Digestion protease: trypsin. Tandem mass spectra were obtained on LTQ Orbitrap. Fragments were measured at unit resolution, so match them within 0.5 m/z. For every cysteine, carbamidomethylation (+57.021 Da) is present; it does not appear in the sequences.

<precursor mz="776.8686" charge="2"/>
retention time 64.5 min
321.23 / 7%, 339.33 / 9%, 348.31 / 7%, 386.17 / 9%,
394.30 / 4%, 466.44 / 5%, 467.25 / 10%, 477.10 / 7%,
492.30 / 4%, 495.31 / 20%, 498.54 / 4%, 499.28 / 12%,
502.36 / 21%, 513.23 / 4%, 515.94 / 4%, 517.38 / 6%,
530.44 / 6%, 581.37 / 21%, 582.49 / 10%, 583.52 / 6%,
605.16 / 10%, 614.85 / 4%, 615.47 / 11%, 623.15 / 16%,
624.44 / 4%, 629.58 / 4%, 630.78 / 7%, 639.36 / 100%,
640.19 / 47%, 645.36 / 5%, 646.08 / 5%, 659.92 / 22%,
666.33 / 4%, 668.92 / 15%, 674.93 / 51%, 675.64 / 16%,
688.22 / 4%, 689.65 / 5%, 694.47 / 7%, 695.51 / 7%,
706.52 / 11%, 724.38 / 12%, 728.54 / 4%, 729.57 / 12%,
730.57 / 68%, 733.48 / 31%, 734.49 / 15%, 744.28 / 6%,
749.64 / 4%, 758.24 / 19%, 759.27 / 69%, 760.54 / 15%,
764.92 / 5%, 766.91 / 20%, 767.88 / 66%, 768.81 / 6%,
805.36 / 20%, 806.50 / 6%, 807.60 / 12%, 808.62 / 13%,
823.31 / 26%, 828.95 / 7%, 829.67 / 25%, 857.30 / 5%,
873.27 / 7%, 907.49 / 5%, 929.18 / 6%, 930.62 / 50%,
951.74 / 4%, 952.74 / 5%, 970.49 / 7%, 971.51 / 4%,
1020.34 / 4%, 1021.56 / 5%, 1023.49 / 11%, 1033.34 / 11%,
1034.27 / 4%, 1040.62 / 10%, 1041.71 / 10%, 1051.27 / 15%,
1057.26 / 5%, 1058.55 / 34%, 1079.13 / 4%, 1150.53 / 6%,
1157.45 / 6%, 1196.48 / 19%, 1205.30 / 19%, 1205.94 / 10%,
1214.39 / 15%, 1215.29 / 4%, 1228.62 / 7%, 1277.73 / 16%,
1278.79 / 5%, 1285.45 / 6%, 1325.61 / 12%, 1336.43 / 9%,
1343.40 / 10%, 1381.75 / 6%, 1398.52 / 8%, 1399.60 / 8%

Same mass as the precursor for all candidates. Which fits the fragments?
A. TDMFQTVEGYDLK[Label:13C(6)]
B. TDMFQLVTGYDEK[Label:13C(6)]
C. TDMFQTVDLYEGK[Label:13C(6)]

Answer: C

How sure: 0.99
Peak annotations: 730.57 (y6), 767.88 (p-H2O^2), 930.62 (y8), 1058.55 (y9), 823.31 (b7), 829.67 (y7), 502.36 (y4), 805.36 (b7-H2O), 495.31 (b4), 1196.48 (b10-H2O), 623.15 (b5), 668.92 (y11^2), 724.38 (b6), 1325.61 (b11-H2O), 615.47 (y5), 467.25 (a4), 1040.62 (y9-H2O), 605.16 (b5-H2O), 339.33 (y3), 477.10 (b4-H2O), 321.23 (y3-H2O), 348.31 (b3)